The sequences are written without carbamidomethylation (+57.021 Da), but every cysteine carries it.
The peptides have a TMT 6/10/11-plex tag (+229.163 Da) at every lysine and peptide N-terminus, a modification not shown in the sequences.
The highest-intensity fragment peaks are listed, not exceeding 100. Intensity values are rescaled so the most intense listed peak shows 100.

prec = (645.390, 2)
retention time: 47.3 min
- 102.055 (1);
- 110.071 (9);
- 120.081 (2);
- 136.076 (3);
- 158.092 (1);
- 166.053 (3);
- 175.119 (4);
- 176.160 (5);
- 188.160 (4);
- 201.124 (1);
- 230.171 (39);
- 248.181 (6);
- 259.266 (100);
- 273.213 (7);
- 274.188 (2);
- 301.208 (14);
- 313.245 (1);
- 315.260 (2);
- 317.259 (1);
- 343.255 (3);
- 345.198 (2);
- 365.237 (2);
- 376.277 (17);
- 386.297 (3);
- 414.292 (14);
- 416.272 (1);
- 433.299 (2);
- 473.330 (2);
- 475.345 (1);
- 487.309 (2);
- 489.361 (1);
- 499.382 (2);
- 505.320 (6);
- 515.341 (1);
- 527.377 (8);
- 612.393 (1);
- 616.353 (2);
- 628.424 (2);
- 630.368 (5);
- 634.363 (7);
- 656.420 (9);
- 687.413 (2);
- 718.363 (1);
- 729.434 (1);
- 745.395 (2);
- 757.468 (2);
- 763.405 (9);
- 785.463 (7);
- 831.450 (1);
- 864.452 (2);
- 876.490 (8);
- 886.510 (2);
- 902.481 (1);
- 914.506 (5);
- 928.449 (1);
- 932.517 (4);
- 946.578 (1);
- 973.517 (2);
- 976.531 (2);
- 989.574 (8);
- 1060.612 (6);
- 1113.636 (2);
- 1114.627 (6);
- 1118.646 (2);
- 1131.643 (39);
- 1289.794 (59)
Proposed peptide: ALLEEEK, 99%
Mods: only the fixed ones
Monoisotopic mass: 1288.7644 Da
Explained intensity: 37%
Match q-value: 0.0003
Residues the ladder does not order: none
Fragment matches: immonium E at 102.055 | tag ion at 230.171 | a1 at 273.213 | b1 at 301.208 | y1 at 376.277 | a2 at 386.297 | b2 at 414.292 | y2-H2O at 487.309 | a3 at 499.382 | y2 at 505.320 | b3 at 527.377 | y3-H2O at 616.353 | a4 at 628.424 | y3 at 634.363 | b4 at 656.420 | y4-H2O at 745.395 | a5 at 757.468 | y4 at 763.405 | b5 at 785.463 | y5 at 876.490 | a6 at 886.510 | b6 at 914.506 | y6 at 989.574

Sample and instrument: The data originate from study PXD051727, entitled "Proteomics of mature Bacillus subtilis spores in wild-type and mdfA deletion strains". The sample is from Bacillus subtilis PY79. Recorded for this sample: strain: PY79; material: mature spores; extract: high pH reversed-phase peptide fraction; fraction: 2. Cleaved with trypsin. Instrument of acquisition: Orbitrap Fusion.